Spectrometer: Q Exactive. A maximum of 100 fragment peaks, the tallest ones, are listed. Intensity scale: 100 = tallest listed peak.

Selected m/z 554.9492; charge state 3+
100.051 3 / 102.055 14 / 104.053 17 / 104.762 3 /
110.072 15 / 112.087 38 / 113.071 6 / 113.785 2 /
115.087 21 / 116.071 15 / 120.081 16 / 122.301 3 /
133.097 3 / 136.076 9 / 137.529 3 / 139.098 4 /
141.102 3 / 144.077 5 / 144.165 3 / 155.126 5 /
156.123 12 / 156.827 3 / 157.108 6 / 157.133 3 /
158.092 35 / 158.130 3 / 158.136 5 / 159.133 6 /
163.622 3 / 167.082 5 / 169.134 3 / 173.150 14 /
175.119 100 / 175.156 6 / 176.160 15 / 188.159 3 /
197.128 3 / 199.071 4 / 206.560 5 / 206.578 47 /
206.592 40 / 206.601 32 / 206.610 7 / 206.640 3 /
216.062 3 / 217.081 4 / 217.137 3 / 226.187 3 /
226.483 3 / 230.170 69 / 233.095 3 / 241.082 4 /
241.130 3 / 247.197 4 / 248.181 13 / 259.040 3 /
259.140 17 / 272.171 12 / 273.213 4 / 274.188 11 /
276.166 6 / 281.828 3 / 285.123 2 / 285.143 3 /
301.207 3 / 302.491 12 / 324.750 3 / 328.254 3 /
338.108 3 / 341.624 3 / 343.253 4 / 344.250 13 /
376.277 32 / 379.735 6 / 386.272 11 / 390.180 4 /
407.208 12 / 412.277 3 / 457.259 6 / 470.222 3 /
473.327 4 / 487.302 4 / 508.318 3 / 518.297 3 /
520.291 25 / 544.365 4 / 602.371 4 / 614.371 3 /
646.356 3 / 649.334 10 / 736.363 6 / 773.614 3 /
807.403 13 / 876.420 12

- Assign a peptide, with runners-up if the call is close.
  [+229.1629]-RRFS[+79.9663]ASELMTR
Probability correct: 99%
Not ruled out: none found

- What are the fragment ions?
  102.055 [imm E], 104.053 [imm M], 112.087 [imm R-NH3], 120.081 [imm F], 157.108 [y1-H2O], 158.092 [y1-NH3], 175.119 [y1], 230.170 [whole tag], 259.140 [y2-NH3], 276.166 [y2], 379.735 [b4-H3PO4^2], 386.272 [b1], 390.180 [y3-NH3], 407.208 [y3], 520.291 [y4], 649.334 [y5], 736.363 [y6], 807.403 [y7], 876.420 [y8-H3PO4]

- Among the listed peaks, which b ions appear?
  b1.

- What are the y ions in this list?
  y1, y2, y3, y4, y5, y6 and y7.